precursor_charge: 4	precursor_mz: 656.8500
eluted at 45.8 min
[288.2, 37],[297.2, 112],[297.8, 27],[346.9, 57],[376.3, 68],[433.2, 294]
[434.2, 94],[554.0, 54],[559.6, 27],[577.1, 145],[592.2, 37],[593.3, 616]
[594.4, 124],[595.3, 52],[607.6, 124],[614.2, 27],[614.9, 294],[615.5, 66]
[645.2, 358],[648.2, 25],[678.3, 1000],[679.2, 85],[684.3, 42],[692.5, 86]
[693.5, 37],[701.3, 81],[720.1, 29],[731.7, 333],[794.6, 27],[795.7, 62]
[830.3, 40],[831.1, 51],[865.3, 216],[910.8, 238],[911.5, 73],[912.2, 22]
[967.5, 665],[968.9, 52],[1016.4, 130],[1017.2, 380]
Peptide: (tmt)-LC(cam)SISLSHINAYAC(cam)LVC(cam)GK(tmt)
Match confidence: near certain, 99%
Also possible: none close
Mods: a TMT 6/10/11-plex tag on the N-terminus, carbamidomethylation on C2, carbamidomethylation on C14, carbamidomethylation on C17 and a TMT 6/10/11-plex tag on K19
Formula: C108[13C]8H192N28[15N]2O32S3
Calculated monoisotopic mass: 2623.3690 Da
Precursor error: +0.7 ppm
Share of listed intensity explained: 56%
Neutral mass: 2623.371 Da
Order not shown by the fragments: L1-N10, A11-C14
Ions assigned:
| m/z | ion |
|---|---|
| 297.2 | y3 2+ |
| 346.9 | y4 2+ |
| 376.3 | y1 |
| 433.2 | y2 |
| 434.2 | y2 M+1 |
| 593.3 | y3 |
| 594.4 | y3 M+1 |
| 678.3 | b10 2+ |
| 692.5 | y4 |
| 693.5 | y4 M+1 |
| 910.8 | b14 2+ |
| 967.5 | b15 2+ |
| 1016.4 | b16 2+ |

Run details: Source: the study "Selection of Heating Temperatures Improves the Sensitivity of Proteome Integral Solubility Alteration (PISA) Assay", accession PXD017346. Sample origin: Homo sapiens. Sample details: material: cell line lysate. Proteins were proteolysed with trypsin. Spectra were acquired by CID fragmentation; the instrument was Orbitrap Fusion. Low-resolution MS/MS; allow 0.5 m/z on fragment masses.